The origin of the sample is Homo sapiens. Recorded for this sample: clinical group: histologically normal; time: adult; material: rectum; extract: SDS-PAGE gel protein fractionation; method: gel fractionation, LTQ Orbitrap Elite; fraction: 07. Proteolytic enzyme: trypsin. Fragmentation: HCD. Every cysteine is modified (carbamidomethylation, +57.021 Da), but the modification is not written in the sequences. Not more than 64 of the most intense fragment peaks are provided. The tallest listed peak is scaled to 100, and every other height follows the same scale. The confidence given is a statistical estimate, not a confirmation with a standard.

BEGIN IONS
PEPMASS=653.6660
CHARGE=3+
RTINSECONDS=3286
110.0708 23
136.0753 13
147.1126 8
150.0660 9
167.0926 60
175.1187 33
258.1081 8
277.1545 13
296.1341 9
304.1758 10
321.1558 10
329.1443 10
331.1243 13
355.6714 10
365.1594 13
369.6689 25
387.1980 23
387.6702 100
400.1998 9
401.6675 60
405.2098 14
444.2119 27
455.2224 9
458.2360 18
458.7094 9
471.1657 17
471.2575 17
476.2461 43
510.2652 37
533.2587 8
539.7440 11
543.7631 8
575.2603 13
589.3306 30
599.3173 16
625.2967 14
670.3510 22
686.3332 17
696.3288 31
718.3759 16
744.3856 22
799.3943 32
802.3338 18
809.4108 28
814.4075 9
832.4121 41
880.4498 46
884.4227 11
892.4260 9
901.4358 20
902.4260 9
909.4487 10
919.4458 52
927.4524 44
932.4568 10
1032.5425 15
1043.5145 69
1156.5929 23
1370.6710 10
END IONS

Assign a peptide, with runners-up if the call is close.
* [Acetyl]-KATQQAEQLSNELATER (near certain)

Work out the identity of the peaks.
y1 175.1187 | int(QAE) 329.1443 | int(SNE) 331.1243 | y3-H2O 387.1980 | b7(2+) 400.1998 | y3 405.2098 | int(LSNE) 444.2119 | b8-H2O(2+) 455.2224 | y4-H2O 458.2360 | b4 471.2575 | y4 476.2461 | y5 589.3306 | b5 599.3173 | b6 670.3510 | y6 718.3759 | b7 799.3943 | y7-H2O 814.4075 | y7 832.4121 | b16-NH3(2+) 884.4227 | y8-H2O 901.4358 | y8-NH3 902.4260 | b8-H2O 909.4487 | y8 919.4458 | b8 927.4524 | y9 1032.5425 | b12 1370.6710

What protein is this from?
Myosin-11 (MYH11, P35749), residues 1761 to 1777.

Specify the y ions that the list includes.
y1, y3, y4, y5, y6, y7, y8 and y9.

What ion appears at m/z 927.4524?
That peak, m/z 927.4524, is b8: the first 8 residues (KATQQAEQ), charge 1+.